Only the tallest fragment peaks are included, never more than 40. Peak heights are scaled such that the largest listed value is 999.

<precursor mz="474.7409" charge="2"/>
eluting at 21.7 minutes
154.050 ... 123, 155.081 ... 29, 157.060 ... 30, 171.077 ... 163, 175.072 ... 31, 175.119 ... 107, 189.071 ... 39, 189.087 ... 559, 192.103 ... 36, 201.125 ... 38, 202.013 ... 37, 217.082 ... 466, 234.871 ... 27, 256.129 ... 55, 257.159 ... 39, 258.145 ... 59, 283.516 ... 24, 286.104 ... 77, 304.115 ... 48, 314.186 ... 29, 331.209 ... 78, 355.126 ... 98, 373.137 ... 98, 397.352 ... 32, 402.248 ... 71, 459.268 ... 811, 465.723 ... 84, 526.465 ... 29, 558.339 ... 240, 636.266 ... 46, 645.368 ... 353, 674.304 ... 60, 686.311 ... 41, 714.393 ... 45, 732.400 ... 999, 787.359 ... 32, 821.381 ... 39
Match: SESSVGAGVR
Assignment confidence: very strong, 99%
Mods: none
Molecular formula: C37H65N13O16
Calculated mass: 947.4672 Da
Precursor error: +0.0 ppm
Intensity explained: 79%
Bonds covered: 7 of 9
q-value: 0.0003
Source protein: Alanine--tRNA ligase (alaS, O67323)
Protein positions: 679-688
Specificity: one end was not made by the enzyme
What each peak is:
175.119 y1
331.209 y3
402.248 y4
459.268 y5
558.339 y6
645.368 y7
732.400 y8
217.082 b2
304.115 b3
257.159 y2-NH3
314.186 y3-NH3
714.393 y8-H2O
286.104 b3-H2O
373.137 b4-H2O
189.087 a2
157.060 int(SS-H2O)
175.072 int(SS)

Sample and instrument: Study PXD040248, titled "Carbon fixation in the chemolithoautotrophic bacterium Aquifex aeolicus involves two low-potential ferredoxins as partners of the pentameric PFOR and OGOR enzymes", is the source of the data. Sample organism: Aquifex aeolicus. Conditions of this sample: strain: VF5; material: cells; medium: SME mineral medium with thiosulfate under H2/CO2; time: late exponential phase; extract: total protein extract (5% SDS), S-Trap digestion. Proteolytic enzyme: trypsin. Data were collected with HCD fragmentation on Q Exactive.